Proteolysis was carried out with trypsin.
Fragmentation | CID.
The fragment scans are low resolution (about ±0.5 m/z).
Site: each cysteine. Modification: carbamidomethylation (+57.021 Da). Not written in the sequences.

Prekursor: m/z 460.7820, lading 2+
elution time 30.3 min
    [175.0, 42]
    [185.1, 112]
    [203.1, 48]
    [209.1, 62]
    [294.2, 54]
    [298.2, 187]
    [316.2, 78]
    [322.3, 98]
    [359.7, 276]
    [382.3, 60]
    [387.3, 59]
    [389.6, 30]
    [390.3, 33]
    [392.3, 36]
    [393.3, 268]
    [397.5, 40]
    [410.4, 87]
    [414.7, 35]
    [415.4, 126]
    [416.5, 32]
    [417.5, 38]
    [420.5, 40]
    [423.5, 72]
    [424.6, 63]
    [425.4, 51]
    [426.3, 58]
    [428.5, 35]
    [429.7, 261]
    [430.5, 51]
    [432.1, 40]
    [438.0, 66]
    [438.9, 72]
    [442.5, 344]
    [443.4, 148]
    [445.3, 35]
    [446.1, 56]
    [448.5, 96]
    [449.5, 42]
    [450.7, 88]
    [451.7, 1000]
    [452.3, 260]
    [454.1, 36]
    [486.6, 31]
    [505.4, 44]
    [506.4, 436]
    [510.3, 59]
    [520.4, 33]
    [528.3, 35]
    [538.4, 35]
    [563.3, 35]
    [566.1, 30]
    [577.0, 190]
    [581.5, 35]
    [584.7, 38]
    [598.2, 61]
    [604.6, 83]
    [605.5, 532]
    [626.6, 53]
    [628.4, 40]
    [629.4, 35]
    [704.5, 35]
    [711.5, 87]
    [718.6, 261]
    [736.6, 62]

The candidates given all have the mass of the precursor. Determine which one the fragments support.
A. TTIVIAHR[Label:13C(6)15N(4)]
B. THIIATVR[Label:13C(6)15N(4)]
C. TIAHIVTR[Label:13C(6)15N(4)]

A, sequence TTIVIAHR[Label:13C(6)15N(4)].

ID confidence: 99%
Peak identities:
m/z 322.3: y2 +HR[Label:13C(6)15N(4)]
m/z 393.3: y3 +A
m/z 506.4: y4 +I
m/z 605.5: y5 +V
m/z 718.6: y6 +I
m/z 410.4: y7++ +T
m/z 203.1: b2 +TT
m/z 316.2: b3 +I
m/z 415.4: b4 +V
m/z 528.3: b5 +I
m/z 736.6: b7 +AH
m/z 298.2: b3-H2O
m/z 581.5: b6-H2O
m/z 185.1: y1 or b2-H2O
m/z 451.7: prec-H2O++
m/z 416.5: b4 M+1